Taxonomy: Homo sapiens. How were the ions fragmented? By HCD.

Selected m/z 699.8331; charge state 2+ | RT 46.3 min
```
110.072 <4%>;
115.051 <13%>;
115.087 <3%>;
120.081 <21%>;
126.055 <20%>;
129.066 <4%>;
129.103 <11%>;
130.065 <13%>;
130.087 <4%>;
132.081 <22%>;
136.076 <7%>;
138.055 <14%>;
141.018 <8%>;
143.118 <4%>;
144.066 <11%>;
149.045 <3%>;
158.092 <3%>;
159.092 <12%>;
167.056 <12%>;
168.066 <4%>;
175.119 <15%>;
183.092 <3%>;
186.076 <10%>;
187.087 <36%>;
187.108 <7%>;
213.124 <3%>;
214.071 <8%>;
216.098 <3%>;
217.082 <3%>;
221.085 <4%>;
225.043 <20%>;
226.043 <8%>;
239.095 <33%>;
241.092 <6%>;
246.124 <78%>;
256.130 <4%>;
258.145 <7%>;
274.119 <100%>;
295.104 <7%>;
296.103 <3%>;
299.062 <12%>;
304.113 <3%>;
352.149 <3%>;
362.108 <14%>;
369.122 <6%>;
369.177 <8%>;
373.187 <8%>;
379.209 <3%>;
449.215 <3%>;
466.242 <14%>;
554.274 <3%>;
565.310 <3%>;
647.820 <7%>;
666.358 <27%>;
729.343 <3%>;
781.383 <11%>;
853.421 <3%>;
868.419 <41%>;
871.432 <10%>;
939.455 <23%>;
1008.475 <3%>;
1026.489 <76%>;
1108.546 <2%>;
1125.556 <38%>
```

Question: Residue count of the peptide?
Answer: The peptide is 13 residues long.

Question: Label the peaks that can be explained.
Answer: 120.081 [imm. F] | 158.092 [y1-NH3] | 159.092 [imm. W] | 175.119 [y1] | 187.108 [internal VS] | 217.082 [internal DT] | 246.124 [a2] | 258.145 [internal VSA] | 274.119 [b2] | 304.113 [internal SDT] | 373.187 [b3] | 379.209 [y3] | 449.215 [y4-NH3] | 466.242 [y4] | 554.274 [y11-H2O(2+)] | 565.310 [y5] | 666.358 [y6] | 781.383 [y7] | 868.419 [y8] | 939.455 [y9] | 1008.475 [y10-H2O] | 1026.489 [y10] | 1125.556 [y11]

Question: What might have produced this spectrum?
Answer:
1) SWVSASDTVSGFR (high)

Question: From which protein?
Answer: Fibronectin (FN1, P02751), residues 739 to 751.

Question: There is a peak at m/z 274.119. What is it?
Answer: It is b2 at m/z 274.119: the first 2 residues (SW), charge 1+.

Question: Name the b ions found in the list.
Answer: b2 and b3.